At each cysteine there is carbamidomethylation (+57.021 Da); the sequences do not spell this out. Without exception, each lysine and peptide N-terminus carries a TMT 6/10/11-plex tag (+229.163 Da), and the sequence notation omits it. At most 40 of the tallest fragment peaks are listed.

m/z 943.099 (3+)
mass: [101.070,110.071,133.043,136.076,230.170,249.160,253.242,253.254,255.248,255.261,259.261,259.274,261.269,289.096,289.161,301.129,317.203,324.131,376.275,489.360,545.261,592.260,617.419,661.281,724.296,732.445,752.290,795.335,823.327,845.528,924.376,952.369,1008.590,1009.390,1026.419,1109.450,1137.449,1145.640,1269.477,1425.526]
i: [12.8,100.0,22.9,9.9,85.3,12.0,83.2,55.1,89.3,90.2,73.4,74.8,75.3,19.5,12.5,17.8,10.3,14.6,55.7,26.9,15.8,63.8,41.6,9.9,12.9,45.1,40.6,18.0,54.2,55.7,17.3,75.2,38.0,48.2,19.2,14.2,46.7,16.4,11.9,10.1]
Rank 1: SCDCAEGQCQAGEHYLDQLK
Probability correct: 99%
Molecular formula: C110[13C]8H185N31[15N]2O41S3 | Calculated mass: 2826.2777 Da | Neutral mass: 2826.275 Da | Residues whose order the peaks leave open: C2-D3, C9-Q10, A11-E13
Interpreted peaks: 101.07 immonium Q, 110.07 immonium H, 133.04 immonium C(cam), 136.08 immonium Y, 230.17 intact tag, 289.10 internal-QC, 301.13 internal-HY, 317.20 b1+, 324.13 internal-GEH, 376.28 y1+, 489.36 y2+, 592.26 b3+, 617.42 y3+, 724.30 a4+, 732.45 y4+, 752.29 b4+, 795.34 a5+, 823.33 b5+, 845.53 y5+, 924.38 a6+, 952.37 b6+, 1008.59 y6+, 1009.39 b7+, 1109.45 a8+, 1137.45 b8+, 1145.64 y7+, 1425.53 b10+

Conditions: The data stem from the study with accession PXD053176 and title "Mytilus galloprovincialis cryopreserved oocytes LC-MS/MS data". Organism: Mytilus galloprovincialis. Protein extraction, acetone precipitation, TCEP reduction, iodoacetamide alkylation, trypsin digestion, TMT10plex labelling, multiplexing and pre-fractionation into 8 fractions; LC-ESI-MS/MS on an LTQ Orbitrap Elite. Conditions of this sample: material: oocytes; multiplexed conditions: seawater control, DMSO 1.5 M, ethylene glycol 1.5 M, each cryoprotectant with flash freezing or monitored slow freezing; fraction: 3. The digestion used trypsin. Which instrument? LTQ Orbitrap Elite.